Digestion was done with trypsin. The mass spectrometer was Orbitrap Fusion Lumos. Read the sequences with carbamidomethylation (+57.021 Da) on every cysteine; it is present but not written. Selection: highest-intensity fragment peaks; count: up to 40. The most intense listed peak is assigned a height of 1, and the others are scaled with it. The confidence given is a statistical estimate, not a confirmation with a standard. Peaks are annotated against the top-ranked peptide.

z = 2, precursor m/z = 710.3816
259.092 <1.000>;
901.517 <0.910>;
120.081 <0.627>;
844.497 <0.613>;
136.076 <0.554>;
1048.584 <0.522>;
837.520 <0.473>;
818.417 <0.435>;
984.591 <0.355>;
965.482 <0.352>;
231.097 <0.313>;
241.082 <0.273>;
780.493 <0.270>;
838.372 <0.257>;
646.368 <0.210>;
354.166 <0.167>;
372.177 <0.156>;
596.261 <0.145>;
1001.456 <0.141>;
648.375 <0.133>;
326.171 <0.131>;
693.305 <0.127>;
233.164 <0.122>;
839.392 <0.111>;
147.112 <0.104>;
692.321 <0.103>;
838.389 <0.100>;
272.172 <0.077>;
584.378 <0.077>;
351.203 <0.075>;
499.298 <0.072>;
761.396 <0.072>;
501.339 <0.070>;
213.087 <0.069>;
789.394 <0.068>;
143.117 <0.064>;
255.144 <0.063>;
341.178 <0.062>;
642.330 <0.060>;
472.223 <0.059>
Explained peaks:
147.11	y1
501.34	y4
648.38	y5
844.50	y7
901.52	y8
1048.58	y9
259.09	b2
372.18	b3
584.38	y5-64
780.49	y7-64
837.52	y8-64
984.59	y9-64
241.08	b2-18
354.17	b3-18
231.10	a2
472.22	int. PVM(+15.99)Q
120.08	imm F
Sequence: EEIFGPVM(+15.99)QILK
P(correct): 99%
Not ruled out: nothing close
Modifications: oxidation on M8
Chemical formula: C65H106N14O19S
Calculated monoisotopic mass: 1418.7479 Da
Error: +0.5 ppm
Bond coverage: 7 of 11
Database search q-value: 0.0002
Measured neutral mass: 1418.749 Da